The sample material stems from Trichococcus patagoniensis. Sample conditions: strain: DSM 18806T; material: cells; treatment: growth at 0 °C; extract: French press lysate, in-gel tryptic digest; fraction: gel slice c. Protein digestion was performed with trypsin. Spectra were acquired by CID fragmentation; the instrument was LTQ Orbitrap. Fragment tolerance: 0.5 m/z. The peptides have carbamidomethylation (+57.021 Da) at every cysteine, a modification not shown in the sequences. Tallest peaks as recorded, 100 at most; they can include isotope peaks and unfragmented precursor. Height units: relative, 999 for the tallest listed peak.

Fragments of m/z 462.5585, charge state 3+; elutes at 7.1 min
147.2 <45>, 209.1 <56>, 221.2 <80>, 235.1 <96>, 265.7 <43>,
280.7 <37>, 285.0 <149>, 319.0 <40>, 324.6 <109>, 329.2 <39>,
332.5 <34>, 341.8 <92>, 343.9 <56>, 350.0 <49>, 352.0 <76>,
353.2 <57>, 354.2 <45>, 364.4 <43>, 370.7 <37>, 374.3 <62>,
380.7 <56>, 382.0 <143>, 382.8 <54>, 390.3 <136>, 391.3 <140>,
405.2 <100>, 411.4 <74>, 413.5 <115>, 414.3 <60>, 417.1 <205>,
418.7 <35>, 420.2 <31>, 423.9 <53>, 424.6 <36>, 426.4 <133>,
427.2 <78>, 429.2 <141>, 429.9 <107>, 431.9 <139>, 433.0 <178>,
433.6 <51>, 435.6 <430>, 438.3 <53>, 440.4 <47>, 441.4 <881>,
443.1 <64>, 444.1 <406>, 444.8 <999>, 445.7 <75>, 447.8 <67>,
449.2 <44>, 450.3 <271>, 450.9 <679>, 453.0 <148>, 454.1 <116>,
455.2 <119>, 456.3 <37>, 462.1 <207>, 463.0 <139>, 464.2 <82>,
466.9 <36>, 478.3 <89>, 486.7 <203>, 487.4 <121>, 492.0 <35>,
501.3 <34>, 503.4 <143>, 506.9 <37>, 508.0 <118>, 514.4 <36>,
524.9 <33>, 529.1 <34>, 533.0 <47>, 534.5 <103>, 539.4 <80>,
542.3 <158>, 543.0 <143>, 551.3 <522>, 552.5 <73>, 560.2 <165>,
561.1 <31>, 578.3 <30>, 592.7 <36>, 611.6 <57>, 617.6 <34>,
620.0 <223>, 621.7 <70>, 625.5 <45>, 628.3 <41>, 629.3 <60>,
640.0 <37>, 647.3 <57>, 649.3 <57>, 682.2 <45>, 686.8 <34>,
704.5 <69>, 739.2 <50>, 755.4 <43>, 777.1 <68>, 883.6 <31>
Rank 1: M[Oxidation]HEGPNGSGLSRK
Chance of being right: 99%
Not ruled out: none
Formula: C55H92N20O20S
Intensity explained: 18%
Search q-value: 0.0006
Protein's organism: Trichococcus patagoniensis
Precursor neutral mass: 1384.654 Da
Order taken from the database: G4-N6, S11-R12
Marked peaks:
147.2	y1
390.3	y3
503.4	y4
560.2	y5
647.3	y6
324.6	y6(2+)
486.7	y10(2+)
551.3	y11(2+)
620.0	y12(2+)
285.0	b2
682.2	b6
341.8	b6(2+)
739.2	b7
413.5	b8(2+) or y12(3+)
561.1	y5 13C